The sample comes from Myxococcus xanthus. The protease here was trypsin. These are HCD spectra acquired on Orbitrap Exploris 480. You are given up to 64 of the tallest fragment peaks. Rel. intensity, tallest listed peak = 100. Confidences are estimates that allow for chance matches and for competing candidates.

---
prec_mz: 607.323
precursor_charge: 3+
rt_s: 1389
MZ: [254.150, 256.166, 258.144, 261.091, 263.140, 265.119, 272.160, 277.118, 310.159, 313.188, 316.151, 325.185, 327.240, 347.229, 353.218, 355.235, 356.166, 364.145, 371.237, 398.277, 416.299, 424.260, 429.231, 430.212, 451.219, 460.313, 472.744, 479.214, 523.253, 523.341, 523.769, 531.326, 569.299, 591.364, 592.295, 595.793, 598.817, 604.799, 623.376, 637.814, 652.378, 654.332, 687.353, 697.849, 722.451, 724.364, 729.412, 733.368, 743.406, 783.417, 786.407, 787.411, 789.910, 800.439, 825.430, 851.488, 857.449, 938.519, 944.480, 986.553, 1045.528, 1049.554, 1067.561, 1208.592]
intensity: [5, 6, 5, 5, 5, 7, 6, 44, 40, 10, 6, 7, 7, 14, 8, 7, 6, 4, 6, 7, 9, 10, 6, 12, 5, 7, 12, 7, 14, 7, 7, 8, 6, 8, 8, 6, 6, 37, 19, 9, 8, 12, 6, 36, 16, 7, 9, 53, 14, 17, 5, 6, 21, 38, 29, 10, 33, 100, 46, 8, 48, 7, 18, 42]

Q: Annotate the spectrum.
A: 733.37 (y14 2+) | 1045.53 (y10) | 944.48 (y9) | 1208.59 (y11) | 604.80 (y11 2+) | 697.85 (y13 2+) | 857.45 (y8) | 825.43 (y16 2+) | 789.91 (y15 2+) | 743.41 (y6) | 654.33 (y12 2+) | 472.74 (y9 2+) | 416.30 (y3) | 531.33 (y4) | 355.24 (b4) | 724.36 (y14-H2O 2+) | 327.24 (a4) | 265.12 (internal YT) | 429.23 (y8 2+) | 256.17 (internal ALA) | 595.79 (y11-H2O 2+) | 272.16 (internal LAS) | 254.15 (internal LAS-H2O) | 258.14 (internal ASV) | 263.14 (internal VY) | 451.22 (internal SVYT)

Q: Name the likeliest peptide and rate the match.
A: {"GLALASVYTSGGPDDLKR": "99%"}
Probably mixed in: FESEVYILSK, charge 2, m/z 607.82; its peaks: 277.12 (b2) | 347.23 (y3) | 460.31 (y4) | 623.38 (y5) | 851.49 (y7) | 938.52 (y8) | 1067.56 (y9)